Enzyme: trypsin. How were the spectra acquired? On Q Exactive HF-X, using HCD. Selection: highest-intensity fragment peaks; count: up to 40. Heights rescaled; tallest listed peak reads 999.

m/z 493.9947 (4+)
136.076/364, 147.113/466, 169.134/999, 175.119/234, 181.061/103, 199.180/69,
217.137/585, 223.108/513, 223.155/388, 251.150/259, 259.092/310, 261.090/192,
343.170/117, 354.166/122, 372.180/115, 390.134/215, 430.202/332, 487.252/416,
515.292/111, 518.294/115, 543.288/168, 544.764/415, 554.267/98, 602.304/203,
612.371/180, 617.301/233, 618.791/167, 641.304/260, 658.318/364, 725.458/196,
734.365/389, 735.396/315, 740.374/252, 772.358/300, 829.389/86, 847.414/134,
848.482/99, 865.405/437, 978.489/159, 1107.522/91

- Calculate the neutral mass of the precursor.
  From (m/z − 1.00728) × 4 we get 1971.950 Da.

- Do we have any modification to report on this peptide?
  None.

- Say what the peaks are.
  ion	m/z
y1 +R	175.119
y5	602.304
y8++ +SQR	487.252
y9++ +D	544.764
b3 +RGE	343.170
b4 +S	430.202
b5 +L	543.288
b6 +D	658.318
b7 +N	772.358
a5	515.292

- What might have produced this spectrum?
  1. RGESLDNLDSQRPGSWR [near certain]
Probably mixed in: LMEEIMSEKENK [z=3] - y1 147.113, y4 518.294, y6 734.365, y7 865.405, y8 978.489